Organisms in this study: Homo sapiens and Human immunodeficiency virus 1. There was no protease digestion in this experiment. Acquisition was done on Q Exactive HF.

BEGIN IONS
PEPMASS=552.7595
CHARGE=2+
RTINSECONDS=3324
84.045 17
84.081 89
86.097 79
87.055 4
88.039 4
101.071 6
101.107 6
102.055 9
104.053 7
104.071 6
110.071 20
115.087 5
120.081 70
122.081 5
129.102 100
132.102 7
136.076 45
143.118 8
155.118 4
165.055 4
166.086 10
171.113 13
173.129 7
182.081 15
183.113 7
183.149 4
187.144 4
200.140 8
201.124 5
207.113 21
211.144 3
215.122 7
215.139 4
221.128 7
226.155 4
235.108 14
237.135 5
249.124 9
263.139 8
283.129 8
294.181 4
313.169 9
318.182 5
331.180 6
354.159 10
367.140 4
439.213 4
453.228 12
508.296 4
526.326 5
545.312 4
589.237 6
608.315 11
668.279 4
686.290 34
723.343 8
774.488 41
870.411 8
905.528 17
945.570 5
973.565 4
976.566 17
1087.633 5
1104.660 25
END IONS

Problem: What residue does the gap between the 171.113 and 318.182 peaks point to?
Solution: The peaks are 147.069 apart, matching phenylalanine (F) with residue mass 147.068.

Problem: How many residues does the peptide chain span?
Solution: The peptide has 10 residues.

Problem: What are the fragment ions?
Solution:
- 166.086: y1 +F
- 589.237: y5
- 686.290: y6 +P
- 171.113: b2 +VA
- 318.182: b3 +F
- 668.279: y6-H2O
- 143.118: a2
- 87.055: imm N
- 88.039: imm D
- 110.071: imm H
- 120.081: imm F

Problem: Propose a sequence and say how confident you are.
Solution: VAFTPDGNHF [near certain]

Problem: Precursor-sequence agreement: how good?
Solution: Calculation gives m/z 552.7591, hence an error of +0.8 ppm.